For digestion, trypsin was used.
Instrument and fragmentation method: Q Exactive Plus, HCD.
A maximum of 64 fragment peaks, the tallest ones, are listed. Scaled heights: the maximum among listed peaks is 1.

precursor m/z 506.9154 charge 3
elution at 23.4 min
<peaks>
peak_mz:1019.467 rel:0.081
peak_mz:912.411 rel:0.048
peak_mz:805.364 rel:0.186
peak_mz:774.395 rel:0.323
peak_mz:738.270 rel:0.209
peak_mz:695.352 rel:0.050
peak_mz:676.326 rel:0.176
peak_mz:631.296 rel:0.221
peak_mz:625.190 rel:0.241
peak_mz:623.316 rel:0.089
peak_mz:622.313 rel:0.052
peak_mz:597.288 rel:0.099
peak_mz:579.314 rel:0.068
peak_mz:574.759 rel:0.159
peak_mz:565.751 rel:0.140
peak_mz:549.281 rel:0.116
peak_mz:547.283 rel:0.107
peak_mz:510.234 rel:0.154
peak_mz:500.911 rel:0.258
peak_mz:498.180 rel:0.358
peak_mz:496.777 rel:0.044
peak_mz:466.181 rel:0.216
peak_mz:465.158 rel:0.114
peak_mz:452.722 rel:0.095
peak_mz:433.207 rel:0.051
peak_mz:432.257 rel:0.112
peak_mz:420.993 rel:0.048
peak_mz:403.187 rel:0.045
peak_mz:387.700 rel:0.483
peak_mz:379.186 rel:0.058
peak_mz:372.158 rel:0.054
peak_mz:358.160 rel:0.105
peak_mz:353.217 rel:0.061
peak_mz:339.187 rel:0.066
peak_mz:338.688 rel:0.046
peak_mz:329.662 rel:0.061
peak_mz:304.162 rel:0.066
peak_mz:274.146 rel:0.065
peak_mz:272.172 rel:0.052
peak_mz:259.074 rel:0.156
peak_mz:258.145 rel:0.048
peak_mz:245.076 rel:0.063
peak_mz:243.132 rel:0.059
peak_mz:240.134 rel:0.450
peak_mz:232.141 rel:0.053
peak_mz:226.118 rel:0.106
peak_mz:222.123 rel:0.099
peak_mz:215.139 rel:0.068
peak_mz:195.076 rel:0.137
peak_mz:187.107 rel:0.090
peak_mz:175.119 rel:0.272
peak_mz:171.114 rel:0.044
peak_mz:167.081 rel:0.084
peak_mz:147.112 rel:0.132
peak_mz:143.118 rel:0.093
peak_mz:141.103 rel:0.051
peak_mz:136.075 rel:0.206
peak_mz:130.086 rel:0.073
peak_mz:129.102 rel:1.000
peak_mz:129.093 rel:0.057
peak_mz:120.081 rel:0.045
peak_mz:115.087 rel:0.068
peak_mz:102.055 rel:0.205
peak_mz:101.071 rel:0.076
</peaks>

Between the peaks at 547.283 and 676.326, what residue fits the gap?
The separation is 129.043, consistent with glutamate (E) at residue mass 129.043.

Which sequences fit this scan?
{"EKIEDVEEDKER": "confident"}

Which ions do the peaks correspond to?
102.055  a1
175.119  y1
240.134  b2-H2O
258.145  b2
274.146  y4²⁺
304.162  y2
329.662  y5-H2O²⁺
353.217  b3-H2O
358.160  internal-IED
403.187  y6²⁺
432.257  y3
452.722  y7²⁺
500.911  precursor-H2O³⁺
510.234  y8²⁺
547.283  y4
565.751  y9-H2O²⁺
574.759  y9²⁺
597.288  b5-H2O
631.296  y10²⁺
676.326  y5
695.352  y11²⁺
805.364  y6
1019.467  y8

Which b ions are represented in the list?
b2.

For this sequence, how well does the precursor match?
Calculated m/z: 506.9143; error: +2.3 ppm.

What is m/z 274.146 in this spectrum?
The peak at m/z 274.146 belongs to y4²⁺, i.e. the last 4 residues (DKER), charge 2+.

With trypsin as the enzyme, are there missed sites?
2 (after K2 and K10).